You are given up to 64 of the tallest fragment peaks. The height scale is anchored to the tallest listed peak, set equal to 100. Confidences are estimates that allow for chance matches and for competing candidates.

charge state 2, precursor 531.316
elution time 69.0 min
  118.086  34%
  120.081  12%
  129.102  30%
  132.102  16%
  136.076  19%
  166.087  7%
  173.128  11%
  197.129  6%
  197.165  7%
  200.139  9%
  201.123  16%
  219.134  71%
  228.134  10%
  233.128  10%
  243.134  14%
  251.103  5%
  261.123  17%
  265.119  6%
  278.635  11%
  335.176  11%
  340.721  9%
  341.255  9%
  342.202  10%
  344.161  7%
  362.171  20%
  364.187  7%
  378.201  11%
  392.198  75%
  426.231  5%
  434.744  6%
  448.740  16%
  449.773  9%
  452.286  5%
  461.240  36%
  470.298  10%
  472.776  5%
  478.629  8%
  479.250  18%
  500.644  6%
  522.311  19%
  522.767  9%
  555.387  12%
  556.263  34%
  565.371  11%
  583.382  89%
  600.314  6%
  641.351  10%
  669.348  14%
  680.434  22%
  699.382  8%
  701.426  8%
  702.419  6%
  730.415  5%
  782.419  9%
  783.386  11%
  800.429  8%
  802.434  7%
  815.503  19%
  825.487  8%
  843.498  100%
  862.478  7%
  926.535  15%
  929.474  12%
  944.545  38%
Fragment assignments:
118.086,y1
219.134,y2
479.250,y4
341.255,b3
470.298,b4
583.382,b5
680.434,b6
340.721,b6^2+
843.498,b7
944.545,b8
472.776,b8^2+
201.123,y2-H2O
364.187,y3-H2O
461.240,y4-H2O
802.434,y7-H2O
452.286,b4-H2O
565.371,b5-H2O
825.487,b7-H2O
926.535,b8-H2O
555.387,a5
815.503,a7
522.311,precursor-H2O^2+
233.128,internal PY-CO
243.134,internal EL
261.123,internal PY
265.119,internal YT
342.202,internal LVE
344.161,internal PYT-H2O
362.171,internal PYT
136.076,Imm-Y
Proposed sequence: KLVELPYTV (prob. 99%)
Modifications: none
Backbone bonds with an ion: 6 of 8
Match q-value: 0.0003
Source protein: tRNA N6-adenosine threonylcarbamoyltransferase (OSGEP, Q9NPF4)
Position in protein: 189-197
Taxon: Homo sapiens
Observed mass: 1060.617 Da
Order not fixed by the main ion series: K1-V3

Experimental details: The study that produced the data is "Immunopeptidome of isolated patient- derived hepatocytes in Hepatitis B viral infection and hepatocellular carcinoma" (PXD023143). In terms of species, the sample is from Homo sapiens. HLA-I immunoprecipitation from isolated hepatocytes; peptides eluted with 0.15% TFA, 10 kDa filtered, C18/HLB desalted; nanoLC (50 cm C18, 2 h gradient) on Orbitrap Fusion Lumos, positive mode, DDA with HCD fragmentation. The sample: extract: HLA-I bound peptides (immunoprecipitation). Proteolytic digestion was not part of the sample preparation. The measurements used Orbitrap Fusion Lumos as the mass spectrometer and HCD for fragmentation.